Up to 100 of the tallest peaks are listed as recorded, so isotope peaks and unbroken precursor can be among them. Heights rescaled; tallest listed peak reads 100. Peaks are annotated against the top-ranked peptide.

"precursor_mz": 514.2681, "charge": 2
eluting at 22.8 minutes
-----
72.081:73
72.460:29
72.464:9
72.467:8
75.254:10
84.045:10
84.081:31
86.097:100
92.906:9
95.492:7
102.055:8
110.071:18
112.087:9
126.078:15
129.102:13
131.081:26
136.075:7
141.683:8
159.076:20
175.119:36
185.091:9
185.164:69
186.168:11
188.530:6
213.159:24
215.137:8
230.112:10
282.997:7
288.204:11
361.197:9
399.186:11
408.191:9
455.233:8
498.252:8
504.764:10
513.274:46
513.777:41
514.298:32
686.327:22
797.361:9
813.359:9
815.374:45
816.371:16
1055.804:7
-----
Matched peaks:
  86.097 imm L/I
  72.081 imm V
  185.164 a2
  815.374 y6
  175.119 y1
  213.159 b2
  686.327 y5
  110.071 imm H
  816.371 y6+i
  399.186 y6-H2O²⁺
  186.168 a2+i
  84.045 imm E-H2O
  797.361 y6-H2O
  112.087 imm R-NH3
  408.191 y6²⁺
  361.197 y2
  102.055 imm E
  498.252 y3
Leading candidate: VLESTHWR
Probability correct: 99%
Mods: none; Chemical formula: C46H70N14O13; Precursor error: -2.9 ppm; Cleavages seen: 5 of 7; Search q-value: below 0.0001; Source protein: Nif-specific regulatory protein NifA (nifA, A0A0K2GIZ6); Location: 465-472; Protein's organism: Nitrospira moscoviensis; Observed mass: 1026.522 Da

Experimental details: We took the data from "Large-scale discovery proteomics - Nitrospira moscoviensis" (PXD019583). The sample was obtained from Nitrospira moscoviensis. Recorded for this sample: run type: fraction series; strain: M-1; genome: NZ_CP011801.1; material: cells; medium: NOB mineral salts medium with nitrite; setting: membrane bioreactor, steady state; extract: soluble protein fraction, high pH reversed-phase fractionated; fraction: high pH fraction 8. Proteins were proteolysed with trypsin. The instrument in this experiment was Q Exactive.